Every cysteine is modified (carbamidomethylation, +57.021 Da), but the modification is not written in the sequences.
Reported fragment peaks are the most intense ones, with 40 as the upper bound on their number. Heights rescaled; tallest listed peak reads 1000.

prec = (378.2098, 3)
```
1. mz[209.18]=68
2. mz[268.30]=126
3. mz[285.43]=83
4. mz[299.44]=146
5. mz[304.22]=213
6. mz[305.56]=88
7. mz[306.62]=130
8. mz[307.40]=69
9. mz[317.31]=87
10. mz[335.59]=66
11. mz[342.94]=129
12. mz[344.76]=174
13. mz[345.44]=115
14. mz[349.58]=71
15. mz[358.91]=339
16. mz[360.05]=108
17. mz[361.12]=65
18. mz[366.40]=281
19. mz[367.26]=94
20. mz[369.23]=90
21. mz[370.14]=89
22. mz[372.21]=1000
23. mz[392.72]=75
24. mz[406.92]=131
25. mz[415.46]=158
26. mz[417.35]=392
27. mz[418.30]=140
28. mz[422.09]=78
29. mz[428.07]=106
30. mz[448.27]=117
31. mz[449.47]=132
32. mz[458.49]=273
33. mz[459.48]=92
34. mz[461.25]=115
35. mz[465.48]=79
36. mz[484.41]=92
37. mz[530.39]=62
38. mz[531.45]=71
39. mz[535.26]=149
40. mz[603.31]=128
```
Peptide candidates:
1. KVCTNIIER (0.90)
Elemental formula: C47H85N15O15S
Theoretical neutral mass: 1131.6070 Da
Bond coverage: 3 of 8
Precursor neutral mass: 1131.608 Da
Explained peaks:
mz,ion
372.21,precursor-H2O(3+)
417.35,y3
358.91,b6(2+)
304.22,y2
415.46,b7(2+)
418.30,y3+i
603.31,b5
209.18,y3(2+)
530.39,y4

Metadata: Sample: Rattus norvegicus. Membrane protein extraction (Mem-PER kit), urea/thiourea denaturation, DTT/iodoacetamide, acetone precipitation, trypsin digestion, C18 cleanup; nanoLC 2 h gradient, Orbitrap Fusion Lumos, CID MS2 in ion trap; each sample injected twice. The sample: material: neonatal rat cardiomyocytes, membrane protein fraction. Cleaved with trypsin. What were the spectra measured on? Orbitrap Fusion Lumos. Fragment masses are of low resolution, good to about 0.5 m/z.